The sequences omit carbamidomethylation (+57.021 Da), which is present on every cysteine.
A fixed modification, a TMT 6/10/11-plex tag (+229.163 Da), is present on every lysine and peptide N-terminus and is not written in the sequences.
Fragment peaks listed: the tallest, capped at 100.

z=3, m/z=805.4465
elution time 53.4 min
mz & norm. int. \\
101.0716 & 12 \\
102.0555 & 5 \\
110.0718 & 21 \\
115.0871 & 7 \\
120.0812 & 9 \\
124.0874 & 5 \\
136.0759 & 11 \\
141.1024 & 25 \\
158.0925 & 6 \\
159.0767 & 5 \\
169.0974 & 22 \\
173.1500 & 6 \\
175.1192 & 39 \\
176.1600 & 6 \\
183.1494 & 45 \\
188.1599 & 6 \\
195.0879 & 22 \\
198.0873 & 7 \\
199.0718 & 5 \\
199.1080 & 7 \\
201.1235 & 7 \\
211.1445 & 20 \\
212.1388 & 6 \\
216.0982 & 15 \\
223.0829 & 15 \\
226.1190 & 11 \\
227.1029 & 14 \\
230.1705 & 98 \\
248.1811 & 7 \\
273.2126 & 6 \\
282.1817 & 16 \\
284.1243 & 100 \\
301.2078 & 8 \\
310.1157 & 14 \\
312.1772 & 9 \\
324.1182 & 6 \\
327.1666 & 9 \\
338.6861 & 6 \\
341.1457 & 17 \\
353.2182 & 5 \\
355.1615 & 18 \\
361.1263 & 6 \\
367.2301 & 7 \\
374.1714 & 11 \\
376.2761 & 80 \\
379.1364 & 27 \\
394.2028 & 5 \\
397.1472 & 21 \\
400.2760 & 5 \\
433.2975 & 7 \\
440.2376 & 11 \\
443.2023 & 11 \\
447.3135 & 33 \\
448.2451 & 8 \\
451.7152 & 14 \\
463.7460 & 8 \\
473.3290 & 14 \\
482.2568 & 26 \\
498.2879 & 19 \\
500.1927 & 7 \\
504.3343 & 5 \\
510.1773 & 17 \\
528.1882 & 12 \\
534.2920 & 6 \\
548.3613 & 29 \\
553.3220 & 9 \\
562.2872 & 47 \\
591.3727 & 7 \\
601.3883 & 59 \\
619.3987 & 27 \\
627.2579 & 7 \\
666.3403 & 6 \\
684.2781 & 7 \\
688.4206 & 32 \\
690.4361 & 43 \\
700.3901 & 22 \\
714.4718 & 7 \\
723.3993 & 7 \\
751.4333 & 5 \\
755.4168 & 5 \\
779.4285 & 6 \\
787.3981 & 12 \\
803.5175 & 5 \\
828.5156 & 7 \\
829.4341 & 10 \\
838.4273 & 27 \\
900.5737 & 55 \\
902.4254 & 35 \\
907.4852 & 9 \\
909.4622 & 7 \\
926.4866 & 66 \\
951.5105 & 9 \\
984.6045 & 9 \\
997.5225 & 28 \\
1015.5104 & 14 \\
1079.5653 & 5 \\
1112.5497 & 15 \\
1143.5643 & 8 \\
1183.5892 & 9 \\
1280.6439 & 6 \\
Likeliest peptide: AM[Oxidation]NPQDLQNTGVPIAATAK - 99%
Chemical formula: C98[13C]8H178N26[15N]2O33S
Calculated monoisotopic mass: 2413.3041 Da
Error: +5.6 ppm
Intensity explained: 41%
Cleavages seen: 14 of 18
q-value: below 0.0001
From protein: Rab3 GTPase-activating protein non-catalytic subunit (Rab3gap2, Q8BMG7)
Species: Mus musculus
Precursor neutral mass: 2413.318 Da
Residues the ladder does not order: P4-Q5, N9-V12
Peak assignments:
imm(Q)	101.0716
intact tag	230.1705
a1	273.2126
internal PIA	282.1817
b1	301.2078
internal PQD	341.1457
internal PIAA	353.2182
y1	376.2761
y2	447.3135
b2	448.2451
b3-CH4SO	498.2879
a3	534.2920
y3	548.3613
b3	562.2872
y4-H2O	601.3883
y4	619.3987
y5	690.4361
b5-CH4SO	723.3993
b5	787.3981
y6	803.5175
b6-CH4SO	838.4273
y7	900.5737
b6	902.4254
b7-CH4SO	951.5105
b7	1015.5104
b8-CH4SO	1079.5653
b8	1143.5643

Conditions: The sample material stems from Mus musculus. Conditions of this sample: material: skeletal muscle. Protease: trypsin. Instrument = Q Exactive HF.